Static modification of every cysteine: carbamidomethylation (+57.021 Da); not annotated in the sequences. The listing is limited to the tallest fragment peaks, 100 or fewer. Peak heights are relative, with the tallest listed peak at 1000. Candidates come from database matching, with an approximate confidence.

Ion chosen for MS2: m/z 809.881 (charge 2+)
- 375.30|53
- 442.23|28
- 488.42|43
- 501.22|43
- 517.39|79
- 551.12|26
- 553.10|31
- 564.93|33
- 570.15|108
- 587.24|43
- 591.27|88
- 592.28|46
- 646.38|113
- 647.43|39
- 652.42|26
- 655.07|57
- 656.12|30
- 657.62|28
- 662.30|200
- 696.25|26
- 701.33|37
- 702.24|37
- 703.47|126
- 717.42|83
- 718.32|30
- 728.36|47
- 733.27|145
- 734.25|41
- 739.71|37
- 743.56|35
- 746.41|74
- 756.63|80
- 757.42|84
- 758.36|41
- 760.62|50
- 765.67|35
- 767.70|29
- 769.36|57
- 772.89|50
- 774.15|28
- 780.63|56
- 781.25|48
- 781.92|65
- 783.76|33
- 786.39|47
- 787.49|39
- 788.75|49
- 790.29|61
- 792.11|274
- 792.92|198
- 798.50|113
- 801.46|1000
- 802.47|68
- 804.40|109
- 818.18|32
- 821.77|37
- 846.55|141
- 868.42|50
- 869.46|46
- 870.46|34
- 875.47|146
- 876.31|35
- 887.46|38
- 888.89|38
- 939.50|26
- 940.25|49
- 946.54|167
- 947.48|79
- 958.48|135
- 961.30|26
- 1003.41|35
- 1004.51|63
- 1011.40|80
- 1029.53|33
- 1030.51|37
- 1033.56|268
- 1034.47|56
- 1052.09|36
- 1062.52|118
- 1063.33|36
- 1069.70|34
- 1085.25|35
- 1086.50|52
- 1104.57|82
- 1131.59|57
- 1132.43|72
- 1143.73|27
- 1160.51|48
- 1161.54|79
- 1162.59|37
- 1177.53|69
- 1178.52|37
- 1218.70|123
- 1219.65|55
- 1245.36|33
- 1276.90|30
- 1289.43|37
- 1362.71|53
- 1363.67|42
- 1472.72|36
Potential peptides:
1. VDEGSQDANSQEVLK (99%)
PTMs: none
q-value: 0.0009
Protein match: Late embryogenesis abundant protein LEA-2 subgroup domain-containing protein (KP509_17G072000, A0A8T2SW15)
Ions assigned:
  703.47 y6
  1218.70 y11
  1219.65 y11 isotope
  1472.72 b14

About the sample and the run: The biological material was derived from Ceratopteris richardii. Conditions of this sample: run type: fraction series; material: frond extract; extract: native extract, size exclusion chromatography. The sample was digested using trypsin. Recorded on Orbitrap Fusion. Fragments were measured at unit resolution, so match them within 0.5 m/z.